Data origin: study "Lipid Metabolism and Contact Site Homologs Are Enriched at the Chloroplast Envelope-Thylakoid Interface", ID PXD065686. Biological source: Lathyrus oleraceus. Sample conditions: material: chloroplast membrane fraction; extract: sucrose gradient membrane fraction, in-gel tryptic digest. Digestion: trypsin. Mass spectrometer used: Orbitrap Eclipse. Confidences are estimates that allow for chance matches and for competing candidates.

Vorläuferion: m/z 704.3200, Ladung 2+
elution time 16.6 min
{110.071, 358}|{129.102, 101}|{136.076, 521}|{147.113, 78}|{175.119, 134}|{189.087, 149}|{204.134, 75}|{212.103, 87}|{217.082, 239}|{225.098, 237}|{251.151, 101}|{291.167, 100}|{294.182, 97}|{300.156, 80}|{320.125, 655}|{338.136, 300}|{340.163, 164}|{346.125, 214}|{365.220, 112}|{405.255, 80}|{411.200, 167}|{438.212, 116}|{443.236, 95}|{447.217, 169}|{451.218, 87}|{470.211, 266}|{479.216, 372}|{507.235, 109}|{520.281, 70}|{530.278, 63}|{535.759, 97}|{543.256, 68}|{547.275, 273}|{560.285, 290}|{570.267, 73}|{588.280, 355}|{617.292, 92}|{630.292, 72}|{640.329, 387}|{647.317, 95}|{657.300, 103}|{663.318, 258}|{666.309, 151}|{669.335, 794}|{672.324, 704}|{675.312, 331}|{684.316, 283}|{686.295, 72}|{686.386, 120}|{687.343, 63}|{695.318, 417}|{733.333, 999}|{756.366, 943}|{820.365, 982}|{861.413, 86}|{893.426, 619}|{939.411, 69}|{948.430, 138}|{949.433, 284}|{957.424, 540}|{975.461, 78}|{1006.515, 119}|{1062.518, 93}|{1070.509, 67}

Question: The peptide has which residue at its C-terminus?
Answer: R = arginine.

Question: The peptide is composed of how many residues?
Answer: 12 amino acid residues.

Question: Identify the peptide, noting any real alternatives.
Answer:
* SSYLHSPEGM[+15.9949]QR: 99%

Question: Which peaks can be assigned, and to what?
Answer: 110.071: immonium H | 136.076: immonium Y | 175.119: y1 | 225.098: int(HS) | 251.151: int(LH) | 320.125: b3-H2O | 338.136: b3 | 443.236: y4-CH4SO | 447.217: y8-CH4SO²⁺ | 451.218: b4 | 470.211: y8-H2O²⁺ | 479.216: y8²⁺ | 507.235: y4 | 535.759: y9²⁺ | 560.285: a5 | 570.267: b5-H2O | 588.280: b5 | 617.292: y10²⁺ | 647.317: a6 | 657.300: b6-H2O | 669.335: y6-CH4SO | 672.324: precursor-CH4SO²⁺ | 675.312: b6 | 695.318: precursor-H2O²⁺ | 733.333: y6 | 756.366: y7-CH4SO | 820.365: y7 | 893.426: y8-CH4SO | 939.411: y8-H2O | 957.424: y8 | 1006.515: y9-CH4SO | 1070.509: y9